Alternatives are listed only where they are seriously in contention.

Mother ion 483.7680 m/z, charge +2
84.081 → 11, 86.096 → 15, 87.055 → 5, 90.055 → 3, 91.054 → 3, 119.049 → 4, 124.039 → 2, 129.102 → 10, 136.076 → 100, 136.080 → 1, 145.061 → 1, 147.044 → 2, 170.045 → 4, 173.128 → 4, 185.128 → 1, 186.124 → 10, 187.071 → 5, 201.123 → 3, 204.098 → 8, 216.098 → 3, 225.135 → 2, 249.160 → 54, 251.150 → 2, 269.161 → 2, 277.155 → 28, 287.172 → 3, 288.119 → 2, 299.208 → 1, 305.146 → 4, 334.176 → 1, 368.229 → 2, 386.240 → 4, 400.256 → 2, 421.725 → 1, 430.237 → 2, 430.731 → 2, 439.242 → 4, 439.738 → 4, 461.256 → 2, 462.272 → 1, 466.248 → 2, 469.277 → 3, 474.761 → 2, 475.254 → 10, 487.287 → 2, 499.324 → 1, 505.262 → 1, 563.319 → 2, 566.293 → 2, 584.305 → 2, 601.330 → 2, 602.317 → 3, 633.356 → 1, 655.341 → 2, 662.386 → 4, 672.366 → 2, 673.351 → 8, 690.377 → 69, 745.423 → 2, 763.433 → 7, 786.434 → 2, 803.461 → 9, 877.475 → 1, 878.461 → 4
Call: YLGKTVTNA [99%]
PTMs: none
Monoisotopic mass: 965.5182 Da
Intensity explained: 86%
Bonds covered: 8 of 8
Organism: Homo sapiens
Neutral mass: 965.521 Da
Ions assigned: immonium K-NH3 at 84.081, immonium L/I at 86.096, immonium N at 87.055, y1 at 90.055, immonium Y at 136.076, int TV-CO at 173.128, int GK at 186.124, y2-NH3 at 187.071, int TV at 201.123, y2 at 204.098, int TN at 216.098, a2 at 249.160, int GKT-H2O at 269.161, b2 at 277.155, int GKT at 287.172, y3-NH3 at 288.119, int LGK at 299.208, y3 at 305.146, b3 at 334.176, int GKTV at 386.240, int LGKT at 400.256, b8-H2O(2+) at 430.237, b8-NH3(2+) at 430.731, b8(2+) at 439.242, b4 at 462.272, parent-H2O(2+) at 474.761, parent-NH3(2+) at 475.254, y5 at 505.262, b5 at 563.319, y6 at 633.356, b6 at 662.386, y7-H2O at 672.366, y7-NH3 at 673.351, y7 at 690.377, b7-H2O at 745.423, b7 at 763.433, y8-NH3 at 786.434, y8 at 803.461, b8 at 877.475

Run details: Sample species: Homo sapiens. No protease step here; the peptides were measured undigested. Run on Orbitrap Fusion, fragmented with HCD.